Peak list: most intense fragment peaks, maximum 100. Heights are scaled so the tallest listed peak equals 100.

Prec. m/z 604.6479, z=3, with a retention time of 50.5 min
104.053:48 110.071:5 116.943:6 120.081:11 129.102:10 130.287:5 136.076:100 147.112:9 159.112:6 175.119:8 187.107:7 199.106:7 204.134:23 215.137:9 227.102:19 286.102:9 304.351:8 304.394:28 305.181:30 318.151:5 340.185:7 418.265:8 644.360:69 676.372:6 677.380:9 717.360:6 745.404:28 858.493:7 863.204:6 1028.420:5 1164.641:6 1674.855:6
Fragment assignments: 147.112 is y1, 204.134 is y2, 305.181 is y3, 418.265 is y4, 644.360 is y6, 745.404 is y7, 858.493 is y8, 187.107 is b2, 318.151 is b3, 129.102 is y1-H2O, 159.112 is a2, 199.106 is internal TP, 215.137 is internal IT, 227.102 is internal PE, 340.185 is internal PEI, 104.053 is Imm-M, 136.076 is Imm-Y
Likeliest peptide: VSMLATMGYITPEITGK
ID confidence: low, 60%
Could also be: VSMLATMGYITPELTGK (low, 40%)
Observed mass: 1810.922 Da

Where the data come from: The biological source of the sample is Prorocentrum donghaiense. Trypsin digestion, Strata-X C18 desalting, high-pH reversed-phase fractionation into 10 fractions, each analysed twice by nano-LC-MS/MS on a Q Exactive HF, data-dependent top-30 acquisition, label-free. Recorded for this sample: material: cells (field phytoplankton); setting: coastal sea, dinoflagellate bloom area; extract: tryptic peptides, high-pH reversed-phase fraction. Digest: trypsin. Fragmentation was carried out by HCD, with Q Exactive HF as the instrument.